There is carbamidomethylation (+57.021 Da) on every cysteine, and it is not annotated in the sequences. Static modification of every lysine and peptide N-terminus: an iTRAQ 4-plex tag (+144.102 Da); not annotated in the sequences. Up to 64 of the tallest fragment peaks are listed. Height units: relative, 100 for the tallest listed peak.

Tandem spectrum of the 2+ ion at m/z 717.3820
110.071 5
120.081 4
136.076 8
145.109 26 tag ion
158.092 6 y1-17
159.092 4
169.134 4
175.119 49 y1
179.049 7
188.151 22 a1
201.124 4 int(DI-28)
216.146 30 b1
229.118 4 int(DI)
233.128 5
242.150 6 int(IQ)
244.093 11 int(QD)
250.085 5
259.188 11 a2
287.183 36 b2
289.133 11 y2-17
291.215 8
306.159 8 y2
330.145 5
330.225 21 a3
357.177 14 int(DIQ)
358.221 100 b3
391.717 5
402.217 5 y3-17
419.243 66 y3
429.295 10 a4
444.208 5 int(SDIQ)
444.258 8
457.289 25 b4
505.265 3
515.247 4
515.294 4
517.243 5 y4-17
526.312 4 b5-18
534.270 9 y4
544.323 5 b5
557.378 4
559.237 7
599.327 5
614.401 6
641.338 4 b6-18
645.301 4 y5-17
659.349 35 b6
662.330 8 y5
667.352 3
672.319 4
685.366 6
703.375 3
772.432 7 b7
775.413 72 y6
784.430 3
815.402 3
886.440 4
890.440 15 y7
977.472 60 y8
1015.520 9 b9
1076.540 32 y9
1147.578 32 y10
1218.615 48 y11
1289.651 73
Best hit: AAAVSDIQDLMR 0.99
Theoretical neutral mass: 1432.7466 Da; Precursor error: +2.0 ppm; Share of listed intensity explained: 80%; Cleavages seen: 11 of 11; From protein: 26S proteasome non-ATPase regulatory subunit 9 (Psmd9, Q9CR00); Location: 17-28; Organism: Mus musculus; Measured neutral mass: 1432.749 Da

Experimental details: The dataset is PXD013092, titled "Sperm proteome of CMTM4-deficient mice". Sample: Mus musculus. The proteins were cleaved with trypsin. Recorded on Q Exactive.